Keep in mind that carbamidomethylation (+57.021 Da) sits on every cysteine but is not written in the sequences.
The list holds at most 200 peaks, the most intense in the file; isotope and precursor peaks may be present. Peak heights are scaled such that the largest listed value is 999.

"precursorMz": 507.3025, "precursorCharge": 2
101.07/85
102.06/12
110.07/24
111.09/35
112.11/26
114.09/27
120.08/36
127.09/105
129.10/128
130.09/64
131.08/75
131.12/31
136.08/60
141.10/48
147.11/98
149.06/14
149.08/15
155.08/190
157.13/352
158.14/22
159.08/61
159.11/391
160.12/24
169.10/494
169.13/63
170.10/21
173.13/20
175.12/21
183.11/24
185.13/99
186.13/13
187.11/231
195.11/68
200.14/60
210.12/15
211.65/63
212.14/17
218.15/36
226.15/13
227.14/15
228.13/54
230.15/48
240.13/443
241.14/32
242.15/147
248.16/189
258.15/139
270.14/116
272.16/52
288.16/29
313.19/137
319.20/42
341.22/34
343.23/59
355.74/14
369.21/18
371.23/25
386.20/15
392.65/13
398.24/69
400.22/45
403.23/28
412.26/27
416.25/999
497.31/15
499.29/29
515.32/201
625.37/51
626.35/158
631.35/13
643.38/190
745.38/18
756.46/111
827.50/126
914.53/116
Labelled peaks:
- 147.11: y1 +K
- 248.16: y2 +T
- 319.20: y3 +A
- 416.25: y4 +P
- 515.32: y5 +V
- 643.38: y6 +Q
- 756.46: y7 +I
- 827.50: y8 +A
- 914.53: y9 +S
- 187.11: b2 +VS
- 258.15: b3 +A
- 371.23: b4 +I
- 499.29: b5 +Q
- 129.10: y1-H2O
- 130.09: y1-NH3
- 398.24: y4-H2O
- 497.31: y5-H2O
- 625.37: y6-H2O
- 626.35: y6-NH3
- 313.19: y6-H2O++
- 169.10: b2-H2O
- 240.13: b3-H2O
- 159.11: a2
- 230.15: a3
- 343.23: a4
- 131.08: internal SA-CO
- 157.13: internal AI-CO
- 159.08: internal SA
- 185.13: internal AI
- 200.14: internal QV-CO
- 228.13: internal QV
- 242.15: internal IQ
- 270.14: internal PAT
- 272.16: internal SAI
- 341.22: internal IQV
- 369.21: internal VPAT
- 400.22: internal SAIQ
- 412.26: internal AIQV
- 101.07: imm(Q)
- 158.14: internal AI-CO isotope
- 160.12: a2 isotope
- 170.10: b2-H2O isotope
- 241.14: b3-H2O isotope
Proposed peptide: VSAIQVPATK
Reliability: high, 99%
Also possible: none in contention
Mods: none
Monoisotopic mass: 1012.5917 Da
Matched intensity: 84%
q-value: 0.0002
From protein: DNA-binding protein (PHG287, Q7WX55)
Neutral mass: 1012.590 Da
Order not fixed by the main ion series: none

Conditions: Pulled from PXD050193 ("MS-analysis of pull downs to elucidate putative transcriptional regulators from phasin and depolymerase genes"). Sample origin: Cupriavidus necator H16. The sample: strain: Re2058/pCB113 (derived from H16); material: promoter pull-down eluate from crude protein extract; medium: mineral salts medium with canola oil and urea; treatment: promoter DNA pull-down. Proteolysis: trypsin. The instrument used was Q Exactive HF. Where isotope peaks gave a fragment's charge, it was converted to its singly charged m/z.